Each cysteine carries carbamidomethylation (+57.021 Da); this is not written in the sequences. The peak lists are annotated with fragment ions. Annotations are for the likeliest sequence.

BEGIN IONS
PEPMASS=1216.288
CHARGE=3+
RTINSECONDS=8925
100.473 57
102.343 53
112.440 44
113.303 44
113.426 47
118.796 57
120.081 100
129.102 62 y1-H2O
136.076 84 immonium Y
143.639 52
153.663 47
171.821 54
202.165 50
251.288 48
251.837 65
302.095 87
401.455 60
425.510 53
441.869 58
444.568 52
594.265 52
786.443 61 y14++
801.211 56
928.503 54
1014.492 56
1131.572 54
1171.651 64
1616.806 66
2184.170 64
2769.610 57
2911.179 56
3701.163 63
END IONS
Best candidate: KDPNQSSGMSIQRCTISANGNVIAPTYLGRPWK [0.60]; anything else [0.40]
Measured neutral mass: 3645.842 Da

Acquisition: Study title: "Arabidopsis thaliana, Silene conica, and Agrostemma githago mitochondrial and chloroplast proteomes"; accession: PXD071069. Experimental condition: organism: Arabidopsis thaliana; strain: Col-0; material: purified chloroplasts from rosette leaves; time: about 9 weeks after sowing; medium: potting mix, short day (10 h light); extract: PreOmics iST lysis, S-trap tryptic digest. Proteins were subjected to digestion with trypsin. Setup: Q Exactive HF, HCD.